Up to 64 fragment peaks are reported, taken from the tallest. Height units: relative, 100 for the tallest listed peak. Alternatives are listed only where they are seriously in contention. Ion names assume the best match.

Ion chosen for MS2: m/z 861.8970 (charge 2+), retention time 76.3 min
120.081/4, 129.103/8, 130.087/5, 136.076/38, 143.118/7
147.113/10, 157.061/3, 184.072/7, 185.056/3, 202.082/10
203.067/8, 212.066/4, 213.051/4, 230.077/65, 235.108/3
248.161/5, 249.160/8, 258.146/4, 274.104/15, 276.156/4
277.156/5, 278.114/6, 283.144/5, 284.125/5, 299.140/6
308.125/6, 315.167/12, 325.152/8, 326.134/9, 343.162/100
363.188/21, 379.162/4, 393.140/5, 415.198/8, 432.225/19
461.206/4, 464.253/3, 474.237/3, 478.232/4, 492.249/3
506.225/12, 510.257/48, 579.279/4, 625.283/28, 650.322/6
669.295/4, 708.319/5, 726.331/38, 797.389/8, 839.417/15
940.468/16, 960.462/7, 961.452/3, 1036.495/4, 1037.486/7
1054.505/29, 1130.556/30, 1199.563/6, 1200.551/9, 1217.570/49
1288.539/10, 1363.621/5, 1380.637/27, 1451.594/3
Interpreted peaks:
y1+: 147.113
y2+: 276.156
y3+: 363.188
y4+: 510.257
y5+: 625.283
y6+: 726.331
y7+: 839.417
y8+: 940.468
y9+: 1054.505
y10+: 1217.570
y11+: 1380.637
b2+: 230.077
b3+: 343.162
b4+: 506.225
b5+: 669.295
y1-H2O+: 129.103
y1-NH3+: 130.087
y2-H2O+: 258.146
y4-H2O+: 492.249
y6-H2O+: 708.319
y9-H2O+: 1036.495
y9-NH3+: 1037.486
y10-H2O+: 1199.563
y10-NH3+: 1200.551
b2-H2O+: 212.066
b2-NH3+: 213.051
b3-H2O+: 325.152
b3-NH3+: 326.134
a2+: 202.082
a3+: 315.167
a4+: 478.232
int FS: 235.108
int LY-CO: 249.160
int LY: 277.156
int YN: 278.114
int YNT: 379.162
immonium F: 120.081
immonium Y: 136.076
Peptide matches:
  NDLYYNTITN(+0.98)FSEK | 0.99
PTMs: deamidation on N10
Molecular formula: C77H111N17O28
Calculated monoisotopic mass: 1721.7784 Da
Mass error: +0.6 ppm
Source protein: Helicase-like transcription factor (HLTF, Q14527)
Protein's organism: Homo sapiens
Stretches of unproven order: N1-D2

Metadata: Biological source: Homo sapiens. Method development for a DNA pull-down combined with on-bead digestion and dimethyl labeling or label-free LC-MS/MS quantification to identify transcription factors binding specific DNA motifs. Pull-down conditions (digestion, detergent, extract and DNA amounts) are optimised with an SP1 motif, then applied to GATA1, RUNX1 and SP1 motifs in K562 cells, primary foreskin fibroblasts and PBMCs, alongside deep nuclear proteomes of K562 and PBMCs. Sample details: treatment: SP1 motif DNA; method: label-free. Proteins were digested with trypsin. Fragmentation was done with HCD.